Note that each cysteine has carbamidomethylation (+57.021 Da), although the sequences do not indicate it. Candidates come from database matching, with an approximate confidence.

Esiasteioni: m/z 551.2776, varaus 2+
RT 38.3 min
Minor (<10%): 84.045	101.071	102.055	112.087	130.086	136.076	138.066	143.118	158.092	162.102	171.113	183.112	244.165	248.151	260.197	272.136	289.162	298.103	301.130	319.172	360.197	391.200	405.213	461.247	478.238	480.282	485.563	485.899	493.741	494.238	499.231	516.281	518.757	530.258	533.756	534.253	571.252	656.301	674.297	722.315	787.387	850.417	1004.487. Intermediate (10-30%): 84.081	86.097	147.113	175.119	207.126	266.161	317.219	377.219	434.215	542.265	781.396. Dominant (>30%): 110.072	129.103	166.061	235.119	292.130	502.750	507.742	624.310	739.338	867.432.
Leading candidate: PHKDYTANR
Confidence in the match: 0.99
Modifications: none | Molecular formula: C47H72N16O15 | Precursor mass error: +3.9 ppm | Explained intensity: 62% | Backbone bonds with an ion: 8 of 8 | Precursor neutral mass: 1100.541 Da | Specificity: one end was not made by the enzyme
Matched peaks: 867.43 = y7+; 235.12 = b2+; 502.75 = y8++; 739.34 = y6+; 110.07 = Imm-H; 624.31 = y5+; 207.13 = a2+; 175.12 = y1+; 84.08 = Imm-K-NH3; 266.16 = internal HK; 542.27 = prec-H2O++; 434.22 = y7++; 136.08 = Imm-Y; 1004.49 = y8+; 461.25 = y4+; 478.24 = b4+; 494.24 = y8-NH3++; 493.74 = y8-H2O++; 158.09 = y1-NH3+; 722.32 = y6-NH3+; 112.09 = Imm-R-NH3; 289.16 = y2+; 272.14 = y2-NH3+; 360.20 = y3+

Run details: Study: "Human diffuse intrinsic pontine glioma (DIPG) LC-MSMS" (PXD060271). The biological material was derived from Homo sapiens. Digestion of the proteins employed trypsin. MS instrument: Q Exactive HF | fragmentation: HCD.